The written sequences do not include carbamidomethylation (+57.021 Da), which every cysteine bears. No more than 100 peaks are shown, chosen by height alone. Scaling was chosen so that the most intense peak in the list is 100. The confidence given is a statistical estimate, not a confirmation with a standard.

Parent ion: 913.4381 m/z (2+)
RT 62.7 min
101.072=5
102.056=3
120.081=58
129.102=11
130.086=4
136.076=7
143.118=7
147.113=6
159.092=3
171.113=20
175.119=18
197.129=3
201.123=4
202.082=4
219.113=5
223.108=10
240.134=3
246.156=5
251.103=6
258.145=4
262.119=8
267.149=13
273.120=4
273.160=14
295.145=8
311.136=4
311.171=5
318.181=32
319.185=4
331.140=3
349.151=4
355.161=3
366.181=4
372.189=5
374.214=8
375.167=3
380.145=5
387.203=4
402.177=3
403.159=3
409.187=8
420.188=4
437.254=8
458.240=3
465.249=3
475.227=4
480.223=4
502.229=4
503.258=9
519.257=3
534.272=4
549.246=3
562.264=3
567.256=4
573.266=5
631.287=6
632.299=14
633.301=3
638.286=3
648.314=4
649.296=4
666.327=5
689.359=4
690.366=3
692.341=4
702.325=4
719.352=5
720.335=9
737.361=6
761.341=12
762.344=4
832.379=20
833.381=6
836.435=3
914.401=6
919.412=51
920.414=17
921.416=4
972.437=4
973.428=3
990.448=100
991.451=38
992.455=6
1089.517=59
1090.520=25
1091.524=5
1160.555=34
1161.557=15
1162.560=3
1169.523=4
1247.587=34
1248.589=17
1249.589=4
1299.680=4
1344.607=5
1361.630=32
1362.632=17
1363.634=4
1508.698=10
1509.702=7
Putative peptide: VAFFNSAVASAEEEQAR
Est. probability: 99%
Mods: none | Monoisotopic mass: 1824.8642 Da | Matched intensity: 83%
Annotation: 101.072 is immonium Q | 102.056 is immonium E | 120.081 is immonium F | 143.118 is a_2 | 171.113 is b_2 | 175.119 is y_1 | 202.082 is internal NS | 219.113 is internal AF | 240.134 is internal SAV-H2O | 246.156 is y_2 | 258.145 is internal SAV | 262.119 is internal FN | 267.149 is internal FF-CO | 273.120 is internal NSA | 295.145 is internal FF | 318.181 is b_3 | 319.185 is b_3 isotope | 331.140 is internal FNS-H2O | 349.151 is internal FNS | 366.181 is internal AFF | 372.189 is internal NSAV | 374.214 is y_3 | 409.187 is internal FFN | 420.188 is internal FNSA | 437.254 is a_4 | 465.249 is b_4 | 480.223 is internal AFFN | 503.258 is y_4 | 562.264 is b_5-NH3 | 632.299 is y_5 | 633.301 is y_5 isotope | 648.314 is b_6-H2O | 649.296 is b_6-NH3 | 666.327 is b_6 | 719.352 is b_7-H2O | 720.335 is b_7-NH3 | 737.361 is b_7 | 761.341 is y_6 | 762.344 is y_6 isotope | 832.379 is y_7 | 833.381 is y_7 isotope | 836.435 is b_8 | 919.412 is y_8 | 920.414 is y_8 isotope | 921.416 is y_8 2nd isotope | 972.437 is y_9-H2O | 973.428 is y_9-NH3 | 990.448 is y_9 | 991.451 is y_9 isotope | 992.455 is y_9 2nd isotope | 1089.517 is y_10 | 1090.520 is y_10 isotope | 1091.524 is y_10 2nd isotope | 1160.555 is y_11 | 1161.557 is y_11 isotope | 1162.560 is y_11 2nd isotope | 1247.587 is y_12 | 1248.589 is y_12 isotope | 1249.589 is y_12 2nd isotope | 1344.607 is y_13-NH3 | 1361.630 is y_13 | 1362.632 is y_13 isotope | 1363.634 is y_13 2nd isotope | 1508.698 is y_14 | 1509.702 is y_14 isotope

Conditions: Species sampled: Homo sapiens. Sample details: material: kidney tissue; method: LC-MS/MS, Q Exactive HF. The data were collected using HCD fragmentation.